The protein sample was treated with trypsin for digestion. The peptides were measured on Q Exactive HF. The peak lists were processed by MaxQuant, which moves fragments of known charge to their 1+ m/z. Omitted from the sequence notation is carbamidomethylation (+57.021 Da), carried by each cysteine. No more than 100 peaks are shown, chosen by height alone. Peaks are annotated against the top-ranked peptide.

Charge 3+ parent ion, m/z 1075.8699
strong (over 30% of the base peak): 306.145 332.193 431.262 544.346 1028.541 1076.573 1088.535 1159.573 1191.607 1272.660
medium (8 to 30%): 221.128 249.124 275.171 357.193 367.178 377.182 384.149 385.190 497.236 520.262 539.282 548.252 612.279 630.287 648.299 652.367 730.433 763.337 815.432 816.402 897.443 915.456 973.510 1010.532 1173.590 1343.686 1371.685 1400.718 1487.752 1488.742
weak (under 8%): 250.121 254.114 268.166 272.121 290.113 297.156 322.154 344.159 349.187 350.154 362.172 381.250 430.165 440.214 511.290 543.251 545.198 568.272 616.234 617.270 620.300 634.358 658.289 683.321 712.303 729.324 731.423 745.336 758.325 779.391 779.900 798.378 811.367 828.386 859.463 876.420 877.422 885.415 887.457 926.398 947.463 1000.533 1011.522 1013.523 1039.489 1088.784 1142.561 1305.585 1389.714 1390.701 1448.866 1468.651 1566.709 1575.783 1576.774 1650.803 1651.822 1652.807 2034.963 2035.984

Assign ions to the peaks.
275.171 y3 | 332.193 y4 | 431.262 y5 | 544.346 y6 | 859.463 y8 | 973.510 y9 | 1088.535 y10 | 1159.573 y11 | 1272.660 y12 | 1343.686 y13 | 1400.718 y14 | 1487.752 y15 | 1650.803 y16 | 249.124 b2 | 306.145 b3 | 377.182 b4 | 648.299 b7 | 915.456 b10 | 1028.541 b11 | 1191.607 b12 | 1389.714 b14 | 1575.783 b15 | 543.251 b6-H2O | 630.287 b7-H2O | 798.378 b9-H2O | 897.443 b10-H2O | 1010.532 b11-H2O | 1173.590 b12-H2O | 1371.685 b14-H2O | 221.128 a2 | 349.187 a4 | 620.300 a7 | 887.457 a10 | 268.166 internal PAV | 344.159 internal YPT-H2O | 362.172 internal YPT | 367.178 internal PTW-H2O | 381.250 internal PAVI | 385.190 internal PTW | 440.214 internal PSSPA | 539.282 internal PSSPAV | 545.198 internal DNEW | 548.252 internal YPTW | 1576.774 b15 isotope

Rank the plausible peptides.
1. TFGAPSSPAVIYPTWYSGAIADNEWLVGAGK (99%)

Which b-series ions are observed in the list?
b2, b3, b4, b7, b10, b11, b12, b14 and b15.

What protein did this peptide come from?
Uncharacterized protein (BJF96_g2171, A0A2J8DVJ3), residues 31 to 61 (not unique: other genes encoding it, 1).